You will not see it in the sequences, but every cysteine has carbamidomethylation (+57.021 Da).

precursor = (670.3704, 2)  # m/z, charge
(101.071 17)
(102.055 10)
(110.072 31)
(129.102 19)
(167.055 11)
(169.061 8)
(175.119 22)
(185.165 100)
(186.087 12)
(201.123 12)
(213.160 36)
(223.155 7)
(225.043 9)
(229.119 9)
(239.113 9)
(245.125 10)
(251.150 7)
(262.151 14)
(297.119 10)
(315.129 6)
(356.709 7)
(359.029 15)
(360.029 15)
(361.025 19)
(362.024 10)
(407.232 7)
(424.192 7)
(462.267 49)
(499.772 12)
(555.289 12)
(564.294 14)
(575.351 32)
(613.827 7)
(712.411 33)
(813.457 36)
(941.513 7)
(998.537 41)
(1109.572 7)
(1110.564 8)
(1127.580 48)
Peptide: LVEGQTHISISR, firm
PTMs: none | Molecular formula: C57H98N18O19 | Calculated mass: 1338.7256 Da | Precursor mass error: +0.5 ppm | Bond coverage: 10 of 11 | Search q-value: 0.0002 | Observed mass: 1338.726 Da | Residues the ladder does not order: S9-I10
Fragment annotation:
  175.119 y1
  262.151 y2
  462.267 y4
  575.351 y5
  712.411 y6
  356.709 y6²⁺
  813.457 y7
  407.232 y7²⁺
  941.513 y8
  998.537 y9
  499.772 y9²⁺
  1127.580 y10
  564.294 y10²⁺
  613.827 y11²⁺
  213.160 b2
  245.125 y2-NH3
  1109.572 y10-H2O
  555.289 y10-H2O²⁺
  185.165 a2
  186.087 internal GQ
  201.123 internal IS
  223.155 internal HI-CO
  229.119 internal VE
  239.113 internal TH
  251.150 internal HI
  297.119 internal EGQ-H2O
  315.129 internal EGQ
  424.192 internal GQTH
  101.071 Q immonium
  102.055 E immonium
  110.072 H immonium

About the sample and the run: The sample was sourced from Rattus norvegicus. The peptides come from proteins digested with trypsin.